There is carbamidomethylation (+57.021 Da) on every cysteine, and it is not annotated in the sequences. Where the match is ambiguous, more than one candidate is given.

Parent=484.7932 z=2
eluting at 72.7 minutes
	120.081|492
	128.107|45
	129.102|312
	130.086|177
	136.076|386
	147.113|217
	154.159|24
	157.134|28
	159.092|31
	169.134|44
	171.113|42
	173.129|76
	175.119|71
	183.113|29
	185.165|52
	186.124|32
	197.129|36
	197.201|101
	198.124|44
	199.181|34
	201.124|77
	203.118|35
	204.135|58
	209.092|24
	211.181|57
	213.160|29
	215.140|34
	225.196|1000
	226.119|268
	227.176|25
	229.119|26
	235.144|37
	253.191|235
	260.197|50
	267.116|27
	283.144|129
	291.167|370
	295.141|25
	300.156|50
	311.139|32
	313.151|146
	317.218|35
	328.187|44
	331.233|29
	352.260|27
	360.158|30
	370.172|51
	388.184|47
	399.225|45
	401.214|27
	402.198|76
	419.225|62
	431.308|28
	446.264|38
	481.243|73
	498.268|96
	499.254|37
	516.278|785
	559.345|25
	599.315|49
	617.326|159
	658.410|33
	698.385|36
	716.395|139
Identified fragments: 129.10 y1-18; 130.09 y1-17; 147.11 y1; 173.13 int VT-28; 183.11 int VT-18; 185.17 int IV-28; 186.12 y2-18; 198.12 int PQ-28; 201.12 int VT; 204.14 y2; 213.16 int IV; 225.20 a2; 226.12 int PQ; 253.19 b2; 291.17 y3; 295.14 int PQS-18; 313.15 int PQS; 352.26 b3; 370.17 int PQSG; 401.21 y4-18; 402.20 y4-17; 419.23 y4; 498.27 y5-18; 499.25 y5-17; 516.28 y5; 599.32 y6-18; 617.33 y6; 698.39 y7-18; 716.40 y7
Candidate: [Delta:H(2)C(2)]-IIVTPQSGK
Confidence in the match: 0.90
Modifications: an acetaldehyde adduct on the N-terminus
Theoretical neutral mass: 967.5702 Da
Bonds covered: 7 of 8
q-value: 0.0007
Precursor neutral mass: 967.572 Da
Order taken from the database: I1-I2

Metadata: The peptides result from digestion with trypsin. The peptide ions were fragmented by HCD; the mass spectrometer was Q Exactive.